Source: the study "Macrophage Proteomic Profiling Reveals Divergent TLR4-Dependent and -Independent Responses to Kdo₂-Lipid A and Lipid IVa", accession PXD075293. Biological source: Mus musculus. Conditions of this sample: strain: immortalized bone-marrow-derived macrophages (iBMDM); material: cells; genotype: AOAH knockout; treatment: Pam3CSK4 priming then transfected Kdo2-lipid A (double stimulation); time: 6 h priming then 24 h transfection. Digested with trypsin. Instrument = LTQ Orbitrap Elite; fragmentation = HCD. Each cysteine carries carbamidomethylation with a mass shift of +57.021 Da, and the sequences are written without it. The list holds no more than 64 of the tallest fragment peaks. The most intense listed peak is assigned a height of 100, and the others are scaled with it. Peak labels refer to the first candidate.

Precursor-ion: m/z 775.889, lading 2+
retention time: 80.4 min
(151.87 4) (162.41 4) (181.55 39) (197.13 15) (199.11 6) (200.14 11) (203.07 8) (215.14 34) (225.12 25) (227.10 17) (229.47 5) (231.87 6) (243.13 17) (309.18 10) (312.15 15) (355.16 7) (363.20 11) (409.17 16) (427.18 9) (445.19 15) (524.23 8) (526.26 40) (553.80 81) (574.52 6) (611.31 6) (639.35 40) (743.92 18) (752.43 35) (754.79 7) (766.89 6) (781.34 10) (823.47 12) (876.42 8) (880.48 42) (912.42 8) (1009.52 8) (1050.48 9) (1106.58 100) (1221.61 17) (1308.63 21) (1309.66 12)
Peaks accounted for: 199.11 int PE-CO, 203.07 int SD, 215.14 a2, 225.12 b2-H2O, 227.10 int PE, 243.13 b2, 312.15 b3-H2O, 355.16 int PEGA, 363.20 y3, 427.18 b4-H2O, 445.19 b4, 524.23 b5-H2O, 526.26 y4, 553.80 y10^2, 611.31 y11^2, 639.35 y5, 752.43 y6, 766.89 prec-H2O^2, 781.34 b8-H2O, 823.47 y7, 880.48 y8, 912.42 b9, 1009.52 y9, 1106.58 y10, 1221.61 y11, 1308.63 y12
Sequence: ELSDPEGAIIYTSR [almost certain, 99%]
Modified residues: none
Calculated mass: 1549.7624 Da
Matched intensity: 78%
Cleavages seen: 10 of 13
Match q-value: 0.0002
Protein's organism: Mus musculus
Precursor neutral mass: 1549.763 Da